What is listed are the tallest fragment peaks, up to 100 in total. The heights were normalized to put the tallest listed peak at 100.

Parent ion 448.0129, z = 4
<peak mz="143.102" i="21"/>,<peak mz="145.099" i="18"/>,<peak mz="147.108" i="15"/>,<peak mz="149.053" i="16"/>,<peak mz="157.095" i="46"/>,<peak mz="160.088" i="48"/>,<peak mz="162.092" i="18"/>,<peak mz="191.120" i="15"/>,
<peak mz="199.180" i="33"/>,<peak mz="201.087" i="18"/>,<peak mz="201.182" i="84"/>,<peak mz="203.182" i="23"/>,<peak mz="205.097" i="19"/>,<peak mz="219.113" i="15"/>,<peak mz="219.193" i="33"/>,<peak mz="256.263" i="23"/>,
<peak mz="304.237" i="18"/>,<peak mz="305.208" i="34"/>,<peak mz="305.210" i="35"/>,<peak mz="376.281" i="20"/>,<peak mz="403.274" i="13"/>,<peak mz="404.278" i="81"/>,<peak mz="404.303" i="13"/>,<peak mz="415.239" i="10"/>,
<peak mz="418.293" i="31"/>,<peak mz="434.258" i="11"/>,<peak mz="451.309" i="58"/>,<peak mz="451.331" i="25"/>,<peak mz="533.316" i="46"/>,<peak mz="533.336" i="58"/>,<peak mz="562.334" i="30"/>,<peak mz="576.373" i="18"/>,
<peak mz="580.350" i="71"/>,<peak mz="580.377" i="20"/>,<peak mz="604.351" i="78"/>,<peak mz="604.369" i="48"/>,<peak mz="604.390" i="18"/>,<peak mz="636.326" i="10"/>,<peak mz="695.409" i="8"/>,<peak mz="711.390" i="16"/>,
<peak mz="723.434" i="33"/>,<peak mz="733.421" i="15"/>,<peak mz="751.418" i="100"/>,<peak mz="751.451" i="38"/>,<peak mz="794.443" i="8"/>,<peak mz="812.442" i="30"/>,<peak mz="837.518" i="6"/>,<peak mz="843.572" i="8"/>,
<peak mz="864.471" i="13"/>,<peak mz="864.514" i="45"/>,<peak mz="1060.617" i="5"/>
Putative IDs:
- (itraq8)-VEAFLITMEK(itraq8), 0.99
Modified residues: an iTRAQ 8-plex tag on the N-terminus and an iTRAQ 8-plex tag on K10
Error: -5.1 ppm
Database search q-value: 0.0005
From protein: Insulin-degrading enzyme (Ide, Q9JHR7)
Taxon: Mus musculus
Order not fixed by the main ion series: none
Labelled peaks:
tag ion: 305.21
a1: 376.28
b1: 404.28
y1: 451.31
b2: 533.32
y2-H2O: 562.33
a3: 576.37
y2: 580.35
b3: 604.35
y3: 711.39
b4-H2O: 733.42
b4: 751.42
y4-H2O: 794.44
y4: 812.44
b5: 864.51
b7-H2O: 1060.62

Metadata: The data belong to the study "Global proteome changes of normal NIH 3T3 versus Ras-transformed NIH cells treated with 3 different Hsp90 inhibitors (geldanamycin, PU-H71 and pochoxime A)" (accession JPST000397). Sample: Mus musculus. The sample: material: cultured fibroblast cells; time: 24 h treatment; medium: DMEM with 10% fetal bovine serum; mixed in run: normal NIH-3T3 and Ras-transformed NIH-3T3 cells treated with vehicle (DMSO), geldanamycin, PU-H71 or pochoxime A. Cleaved with trypsin. The measurements were made on TripleTOF 5600.